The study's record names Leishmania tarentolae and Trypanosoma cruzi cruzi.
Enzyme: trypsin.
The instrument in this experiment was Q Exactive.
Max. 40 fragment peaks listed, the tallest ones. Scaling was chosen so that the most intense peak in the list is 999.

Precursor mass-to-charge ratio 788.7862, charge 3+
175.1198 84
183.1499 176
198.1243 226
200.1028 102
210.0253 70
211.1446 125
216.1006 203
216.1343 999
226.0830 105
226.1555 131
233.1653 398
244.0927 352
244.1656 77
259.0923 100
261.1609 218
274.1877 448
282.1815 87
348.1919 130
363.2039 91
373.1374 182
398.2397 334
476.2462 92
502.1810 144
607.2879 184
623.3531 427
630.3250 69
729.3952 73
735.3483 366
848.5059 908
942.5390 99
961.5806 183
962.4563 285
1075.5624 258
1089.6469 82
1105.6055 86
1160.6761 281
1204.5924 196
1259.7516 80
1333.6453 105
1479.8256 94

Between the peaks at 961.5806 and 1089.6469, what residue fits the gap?
Between the peaks lies a gap of 128.0663, matching glutamine (Q), for which the residue mass is 128.0586.

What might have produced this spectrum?
  LFSKPIAQGYVAQLPKPQPGPK (confidence 0.99)

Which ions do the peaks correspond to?
226.1555 y2-H2O, 233.1653 a2, 244.1656 y2, 261.1609 b2, 282.1815 PIA internal, 348.1919 b3, 363.2039 FSK internal, 398.2397 y4, 623.3531 y6, 630.3250 PIAQGY internal, 848.5059 y8, 942.5390 b9, 961.5806 y9, 1089.6469 y10, 1105.6055 b10, 1160.6761 y11, 1259.7516 y12, 1479.8256 y14
Probable second peptide in the scan: NEEELNIQMSDVR, charge 2, m/z 788.87; its peaks: 175.1198 y1, 244.0927 b2, 274.1877 y2, 373.1374 b3, 476.2462 y4, 502.1810 b4, 607.2879 y5, 735.3483 y6, 1075.5624 y9, 1204.5924 y10, 1333.6453 y11